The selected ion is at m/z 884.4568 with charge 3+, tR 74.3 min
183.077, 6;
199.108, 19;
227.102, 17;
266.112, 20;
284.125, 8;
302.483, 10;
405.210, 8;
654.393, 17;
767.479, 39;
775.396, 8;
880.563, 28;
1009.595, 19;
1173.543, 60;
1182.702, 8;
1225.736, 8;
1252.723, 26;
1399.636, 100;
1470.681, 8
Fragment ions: y3 +TER 405.21 | y6 +QEL 775.40 | y10 1173.54 | y12 +PE 1399.64 | y13 +A 1470.68 | b6 654.39 | b7 +L 767.48 | b8 +I 880.56 | b12 1252.72 | int(PE-CO) 199.11 | int(PE) 227.10 | int(EPG-H2O) 266.11 | int(EPG) 284.13
Likeliest peptide: LREAIALIEATAPEPGEDQELTER - 90%
Mods: none | Monoisotopic mass: 2650.3450 Da | Residues whose order the peaks leave open: L1-A6, E9-T11, P13-E14, P15-D18, Q19-L21, T22-R24

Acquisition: In terms of species, the sample is from Microbacterium sp. Sample details: strain: HG3. Protease for the digest: trypsin. Spectrometer: Q Exactive HF.